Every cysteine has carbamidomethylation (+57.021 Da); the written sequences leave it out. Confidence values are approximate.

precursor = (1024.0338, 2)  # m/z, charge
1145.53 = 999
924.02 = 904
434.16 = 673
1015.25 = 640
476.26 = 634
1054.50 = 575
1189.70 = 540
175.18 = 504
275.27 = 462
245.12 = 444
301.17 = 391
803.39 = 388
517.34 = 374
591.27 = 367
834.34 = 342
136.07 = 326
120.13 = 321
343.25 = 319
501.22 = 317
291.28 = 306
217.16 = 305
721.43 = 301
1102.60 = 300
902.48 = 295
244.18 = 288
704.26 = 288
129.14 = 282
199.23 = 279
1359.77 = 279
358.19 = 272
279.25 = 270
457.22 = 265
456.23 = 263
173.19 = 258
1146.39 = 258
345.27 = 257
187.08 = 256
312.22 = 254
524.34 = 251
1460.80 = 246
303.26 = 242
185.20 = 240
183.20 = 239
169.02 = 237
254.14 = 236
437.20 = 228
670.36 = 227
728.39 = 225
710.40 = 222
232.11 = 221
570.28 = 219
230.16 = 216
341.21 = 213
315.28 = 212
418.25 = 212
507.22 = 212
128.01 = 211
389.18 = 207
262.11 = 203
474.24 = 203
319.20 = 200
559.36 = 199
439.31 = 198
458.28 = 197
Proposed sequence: QTDELTGLSSLVVLDSAE(me)R (90%)
Modifications: methylation on E18 | Theoretical neutral mass: 2046.0481 Da | Mass error: +2.4 ppm | Bond coverage: 14 of 18 | Neutral mass: 2046.053 Da | Residues whose order the peaks leave open: Q1-T2, G7-L8, S10-L11, A17-E18
Assignments: 175.18 y(1), 230.16 b(2), 301.17 y(2)-NH3, 345.27 b(3), 389.18 y(3), 456.23 b(4)-H2O, 457.22 b(4)-NH3, 474.24 b(4), 476.26 y(4), 559.36 a(5), 570.28 b(5)-NH3, 591.27 y(5), 670.36 b(6)-H2O, 704.26 y(6), 728.39 b(7)-NH3, 803.39 y(7), 902.48 y(8), 1015.25 p-H2O 2+, 1102.60 y(10), 1145.53 b(11), 1146.39 b(11) isotope, 1189.70 y(11), 1359.77 y(13), 1460.80 y(14)

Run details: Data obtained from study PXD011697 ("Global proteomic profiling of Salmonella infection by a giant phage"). Sample source (organism): Salmonella phage SPN3US. Sample details: material: cells; medium: M9CA medium with glucose. The proteins were cleaved with trypsin. The data come from Orbitrap Fusion Lumos. MS2 resolution: low (0.5 m/z tolerance).